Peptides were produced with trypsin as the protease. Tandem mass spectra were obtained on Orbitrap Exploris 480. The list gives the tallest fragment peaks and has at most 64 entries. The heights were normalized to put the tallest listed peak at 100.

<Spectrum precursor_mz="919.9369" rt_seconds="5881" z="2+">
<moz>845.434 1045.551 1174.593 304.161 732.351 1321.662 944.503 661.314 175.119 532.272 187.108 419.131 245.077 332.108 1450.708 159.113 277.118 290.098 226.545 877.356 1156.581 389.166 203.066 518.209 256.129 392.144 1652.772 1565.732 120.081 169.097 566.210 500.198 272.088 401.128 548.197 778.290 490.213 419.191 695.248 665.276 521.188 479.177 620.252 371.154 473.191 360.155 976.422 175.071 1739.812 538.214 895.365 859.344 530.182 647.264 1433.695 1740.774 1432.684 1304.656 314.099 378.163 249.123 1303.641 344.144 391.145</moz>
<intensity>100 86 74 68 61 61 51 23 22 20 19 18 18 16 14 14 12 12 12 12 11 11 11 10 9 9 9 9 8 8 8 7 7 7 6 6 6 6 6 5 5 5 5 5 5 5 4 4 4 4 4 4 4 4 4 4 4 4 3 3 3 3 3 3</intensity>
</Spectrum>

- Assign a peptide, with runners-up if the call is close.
  VSSDEFETVLAELDER (confidence 0.99)

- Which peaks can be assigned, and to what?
  120.081 Imm-F | 159.113 a_2 | 169.097 b_2-H2O | 175.071 internal SS | 175.119 y_1 | 187.108 b_2 | 203.066 internal SD | 245.077 internal DE | 249.123 internal EF-CO | 256.129 b_3-H2O | 272.088 internal SSD-H2O | 277.118 internal EF | 290.098 internal SSD | 304.161 y_2 | 314.099 internal SDE-H2O | 332.108 internal SDE | 360.155 internal FET-H2O | 371.154 b_4-H2O | 378.163 internal FET | 389.166 b_4 | 392.144 internal DEF | 419.191 y_3 | 479.177 internal SDEF | 490.213 a_5 | 500.198 b_5-H2O | 518.209 b_5 | 521.188 internal DEFE | 532.272 y_4 | 647.264 b_6-H2O | 661.314 y_5 | 665.276 b_6 | 732.351 y_6 | 845.434 y_7 | 877.356 b_8-H2O | 895.365 b_8 | 944.503 y_8 | 976.422 b_9-H2O | 1045.551 y_9 | 1156.581 y_10-H2O | 1174.593 y_10 | 1303.641 y_11-H2O | 1304.656 y_11-H2O isotope | 1321.662 y_11 | 1432.684 y_12-H2O | 1433.695 y_12-H2O isotope | 1450.708 y_12 | 1565.732 y_13 | 1652.772 y_14

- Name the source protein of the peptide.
  Uncharacterized protein (Ferpe_1916, H9UEM2), residues 49 to 64.

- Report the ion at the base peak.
  It is y_7 at m/z 845.434: the last 7 residues (LAELDER), charge 1+.

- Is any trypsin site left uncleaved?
  The peptide contains none.